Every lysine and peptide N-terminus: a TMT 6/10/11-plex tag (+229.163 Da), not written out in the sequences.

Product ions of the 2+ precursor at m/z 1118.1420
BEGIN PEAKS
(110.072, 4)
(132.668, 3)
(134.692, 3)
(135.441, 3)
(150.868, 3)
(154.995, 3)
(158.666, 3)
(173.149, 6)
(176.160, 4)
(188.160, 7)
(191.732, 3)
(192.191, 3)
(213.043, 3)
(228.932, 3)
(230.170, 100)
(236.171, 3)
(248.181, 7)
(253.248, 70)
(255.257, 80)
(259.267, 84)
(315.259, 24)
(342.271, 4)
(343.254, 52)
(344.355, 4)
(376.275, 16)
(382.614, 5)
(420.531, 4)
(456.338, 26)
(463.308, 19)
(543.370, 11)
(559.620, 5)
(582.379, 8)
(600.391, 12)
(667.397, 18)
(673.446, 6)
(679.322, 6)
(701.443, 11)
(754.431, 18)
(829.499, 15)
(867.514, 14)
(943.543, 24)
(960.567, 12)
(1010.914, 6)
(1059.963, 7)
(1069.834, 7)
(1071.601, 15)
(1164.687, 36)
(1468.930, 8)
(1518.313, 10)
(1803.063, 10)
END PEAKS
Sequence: LLSGTQNQPSLLSGFSK
Conf.: 0.99
Modified residues: only the fixed ones; Molecular formula: C94[13C]8H169N23[15N]2O30; Precursor mass error: +0.8 ppm; Backbone bonds with an ion: 13 of 16; Neutral mass: 2234.269 Da; Residues the ladder does not order: P9-L11, G14-F15
Annotation: 230.17 is cleaved tag, 315.26 is a1, 343.25 is b1, 376.28 is y1, 456.34 is b2, 463.31 is y2, 543.37 is b3, 582.38 is b4-H2O, 600.39 is b4, 667.40 is y4, 673.45 is a5, 701.44 is b5, 754.43 is y5, 829.50 is b6, 867.51 is y6, 943.54 is b7, 1071.60 is b8, 1164.69 is y9

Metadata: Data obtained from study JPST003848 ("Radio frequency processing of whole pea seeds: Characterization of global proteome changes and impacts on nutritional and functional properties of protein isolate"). Sample species: Lathyrus oleraceus subsp. oleraceus. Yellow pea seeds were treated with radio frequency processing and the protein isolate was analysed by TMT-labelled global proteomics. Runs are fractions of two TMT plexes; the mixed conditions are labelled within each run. Digestion: trypsin. MS/MS acquired on Q Exactive.